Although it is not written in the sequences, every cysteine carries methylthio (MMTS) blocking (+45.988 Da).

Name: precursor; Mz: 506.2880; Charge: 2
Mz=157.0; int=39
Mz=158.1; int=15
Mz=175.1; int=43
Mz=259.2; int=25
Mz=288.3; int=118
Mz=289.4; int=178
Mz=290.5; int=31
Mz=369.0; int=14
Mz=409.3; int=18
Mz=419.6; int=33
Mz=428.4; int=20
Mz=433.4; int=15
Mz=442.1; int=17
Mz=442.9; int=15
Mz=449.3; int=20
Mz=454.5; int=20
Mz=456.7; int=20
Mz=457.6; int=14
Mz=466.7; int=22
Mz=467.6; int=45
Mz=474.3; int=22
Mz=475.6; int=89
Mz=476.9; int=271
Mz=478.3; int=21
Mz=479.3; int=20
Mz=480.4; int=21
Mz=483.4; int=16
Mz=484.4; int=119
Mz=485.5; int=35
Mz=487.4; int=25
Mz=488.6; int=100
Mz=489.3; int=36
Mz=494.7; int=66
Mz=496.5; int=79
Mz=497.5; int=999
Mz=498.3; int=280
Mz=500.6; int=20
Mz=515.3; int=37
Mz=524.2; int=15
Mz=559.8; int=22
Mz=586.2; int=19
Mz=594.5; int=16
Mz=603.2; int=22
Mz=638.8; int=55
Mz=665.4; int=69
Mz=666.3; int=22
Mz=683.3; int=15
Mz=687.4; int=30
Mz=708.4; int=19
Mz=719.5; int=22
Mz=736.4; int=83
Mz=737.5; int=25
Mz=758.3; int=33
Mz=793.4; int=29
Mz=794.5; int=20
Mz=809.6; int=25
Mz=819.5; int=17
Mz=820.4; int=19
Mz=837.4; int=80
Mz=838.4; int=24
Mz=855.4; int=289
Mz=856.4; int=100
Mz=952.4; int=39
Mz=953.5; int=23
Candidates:
1. RPATAPAATR, 0.99
Modified residues: none; Molecular formula: C42H74N16O13; Calculated monoisotopic mass: 1010.5621 Da; Share of listed intensity explained: 46%; Bonds covered: 7 of 9; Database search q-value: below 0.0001; From protein: PPM-type phosphatase domain-containing protein (BEMITA_LOCUS9296, A0A9P0CCE9); Location: 1327-1336; Protein's organism: Bemisia tabaci; Precursor neutral mass: 1010.561 Da; Order taken from the database: T4-A5, P6-A7
Ion assignments:
157.0 → y1-H2O
175.1 → y1
259.2 → y2-NH3
497.5 → p-H2O++
515.3 → y5
665.4 → b7
666.3 → b7 isotope
687.4 → y7
736.4 → b8
737.5 → b8 isotope
758.3 → y8
837.4 → b9
855.4 → y9
856.4 → y9 isotope

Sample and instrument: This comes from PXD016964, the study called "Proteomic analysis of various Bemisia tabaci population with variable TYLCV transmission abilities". Biological source: Bemisia tabaci. Conditions of this sample: material: whole adult insects; medium: cotton seedlings. Digestion protease: trypsin. Mass spectrometer used: LTQ Orbitrap Velos. Fragment masses are of low resolution, good to about 0.5 m/z.